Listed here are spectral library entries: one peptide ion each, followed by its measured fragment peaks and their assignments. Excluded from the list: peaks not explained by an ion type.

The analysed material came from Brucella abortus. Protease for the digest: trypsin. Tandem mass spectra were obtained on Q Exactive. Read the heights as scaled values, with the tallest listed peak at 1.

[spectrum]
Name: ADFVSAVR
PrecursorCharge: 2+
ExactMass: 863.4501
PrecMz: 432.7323
# peak_mz	RA	annotation
120.08	1.000	imm F
158.09	0.056	y1-NH3+
159.08	0.168	a2+
175.12	0.430	y1+
187.07	0.150	b2+
257.16	0.074	y2-NH3+
258.14	0.056	VSA internal
334.14	0.110	b3+
345.22	0.121	y3+
415.23	0.055	y4-NH3+
531.33	0.610	y5+
678.40	0.406	y6+
793.42	0.089	y7+
Est. probability: 99%

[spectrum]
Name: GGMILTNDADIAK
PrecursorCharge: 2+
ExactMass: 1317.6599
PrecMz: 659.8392
# peak_mz	RA	annotation
129.10	0.045	y1-H2O+
130.09	0.035	y1-NH3+
215.14	0.033	LT internal
246.09	0.771	b3+
359.18	0.381	b4+
416.14	0.127	NDAD internal
446.26	0.112	y4+
632.32	0.042	y6+
746.37	0.300	y7+
847.42	1.000	y8+
942.48	0.098	y9-H2O+
960.50	0.964	y9+
1073.58	0.100	y10+
Est. probability: 99%

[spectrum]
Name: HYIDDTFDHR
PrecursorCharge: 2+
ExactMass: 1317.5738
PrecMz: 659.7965
# peak_mz	RA	annotation
175.12	0.148	y1+
273.13	0.491	a2+
301.13	0.587	b2+
312.18	1.000	y2+
396.21	0.112	b3-H2O+
675.33	0.132	y5+
905.38	0.132	y7+
1018.46	0.495	y8+
1181.53	0.139	y9+
Est. probability: 99%

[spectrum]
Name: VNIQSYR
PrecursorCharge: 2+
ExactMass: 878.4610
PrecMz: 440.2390
# peak_mz	RA	annotation
136.08	0.074	imm Y
158.09	0.027	y1-NH3+
175.12	0.208	y1+
186.12	0.097	a2+
197.09	0.232	b2-NH3+
200.14	0.125	NI-CO internal
214.12	0.658	b2+
223.11	0.029	SY-CO internal
228.13	0.019	NI internal
242.15	0.024	IQ internal
251.10	0.019	SY internal
310.18	0.024	b3-NH3+
321.16	0.073	y2-NH3+
327.20	0.071	b3+
338.18	0.081	y2+
408.19	0.070	y3-NH3+
425.21	0.561	y3+
535.26	0.108	y4-H2O+
536.25	0.227	y4-NH3+
553.28	0.835	y4+
648.35	0.030	y5-H2O+
666.35	1.000	y5+
762.39	0.023	y6-H2O+
763.38	0.207	y6-NH3+
780.40	0.701	y6+
Est. probability: 99%